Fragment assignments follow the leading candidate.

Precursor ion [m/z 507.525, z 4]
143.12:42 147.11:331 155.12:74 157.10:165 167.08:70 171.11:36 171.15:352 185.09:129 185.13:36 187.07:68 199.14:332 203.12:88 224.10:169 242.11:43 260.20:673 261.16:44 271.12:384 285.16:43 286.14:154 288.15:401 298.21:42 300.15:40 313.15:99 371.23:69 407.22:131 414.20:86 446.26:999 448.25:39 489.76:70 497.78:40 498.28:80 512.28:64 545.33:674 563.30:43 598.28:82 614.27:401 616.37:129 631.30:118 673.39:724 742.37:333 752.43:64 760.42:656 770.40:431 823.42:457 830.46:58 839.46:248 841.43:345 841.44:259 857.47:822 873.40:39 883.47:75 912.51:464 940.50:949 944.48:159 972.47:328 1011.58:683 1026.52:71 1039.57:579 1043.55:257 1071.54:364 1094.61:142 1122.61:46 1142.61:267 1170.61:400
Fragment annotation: y1 147.11, y2 260.20, y4 446.26, y5 545.33, y6 616.37, y7 673.39, y8 760.42, y9 857.47, b2 288.15, b5 614.27, b6 742.37, b7 841.43, b8 940.50, b9 1039.57, b10 1170.61, y3-18 371.23, y9-18 839.46, b2-17 271.12, b7-18 823.42, a8 912.51, a9 1011.58, a10 1142.61, int(AV-28) 143.12, int(VG) 157.10, int(PS-18) 167.08, int(AV) 171.11, int(VV-28) 171.15, int(PS) 185.09, int(GE) 187.07, int(VV) 199.14, int(PSG-18) 224.10, int(PSG) 242.11, int(GAVG) 285.16, int(VGE) 286.14, int(VVV) 298.21, int(GEI) 300.15, int(PSGA) 313.15
What it could be:
1. MRPNDKVVVMPSGAVGEIK (99%)
Modified residues: none
Theoretical neutral mass: 2026.0704 Da
Explained intensity: 80%
Bonds covered: 14 of 18
Protein: Elongation factor 1-alpha (ef1a, A0A060HQ54)
Location: 260-278

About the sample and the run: Taxonomy: Nitrososphaera viennensis EN76. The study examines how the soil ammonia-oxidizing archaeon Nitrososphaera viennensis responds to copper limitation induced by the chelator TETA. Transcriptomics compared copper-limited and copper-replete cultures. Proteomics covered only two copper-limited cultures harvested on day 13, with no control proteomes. Biomass filtered, bead-beating lysis, TRIzol protein extraction, methanol/acetone wash, in-solution Lys-C/trypsin digestion, desalting; 0.5 µg peptides on EASY-Spray C18, label-free DDA HCD on Q Exactive Plus. Recorded for this sample: strain: EN76; material: cells; treatment: copper limitation (TETA chelator); time: 13 days; extract: TRIzol protein extract. Proteolysis was carried out with trypsin. MS used: Q Exactive Plus. The peak lists were processed by MaxQuant, which moves fragments of known charge to their 1+ m/z.